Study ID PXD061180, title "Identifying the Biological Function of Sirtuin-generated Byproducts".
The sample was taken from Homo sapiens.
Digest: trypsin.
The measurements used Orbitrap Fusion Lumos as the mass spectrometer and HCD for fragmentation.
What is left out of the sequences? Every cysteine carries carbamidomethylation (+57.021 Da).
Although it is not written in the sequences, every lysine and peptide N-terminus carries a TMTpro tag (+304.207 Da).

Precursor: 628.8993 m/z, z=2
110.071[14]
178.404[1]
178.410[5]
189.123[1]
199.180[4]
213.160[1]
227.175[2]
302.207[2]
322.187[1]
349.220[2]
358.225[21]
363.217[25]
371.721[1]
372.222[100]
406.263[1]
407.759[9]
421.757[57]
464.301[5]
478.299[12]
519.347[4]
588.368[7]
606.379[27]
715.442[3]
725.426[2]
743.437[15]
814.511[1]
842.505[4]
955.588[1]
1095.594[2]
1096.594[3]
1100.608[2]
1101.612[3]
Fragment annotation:
189.123	y2+
302.207	y3+
406.263	b1+
519.347	b2+
606.379	b3+
743.437	b4+
372.222	b4++
842.505	b5+
421.757	b5++
955.588	b6+
478.299	b6++
588.368	b3-H2O+
725.426	b4-H2O+
363.217	b4-H2O++
715.442	a4+
814.511	a5+
199.180	int II-CO
213.160	int VI
227.175	int II
110.071	imm. H
Possible peptides:
1. TISHVIIGL [almost certain]
Mods: only the fixed ones
Chemical formula: C52[13C]7H102N12[15N]2O15
Matched intensity: 84%
Backbone bonds with an ion: 7 of 8
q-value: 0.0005
Protein match: RuvB-like 1 (RUVBL1, Q9Y265)
Residues: 153-161
Species: Homo sapiens
Termini: one end was not made by the enzyme
Stretches of unproven order: G8-L9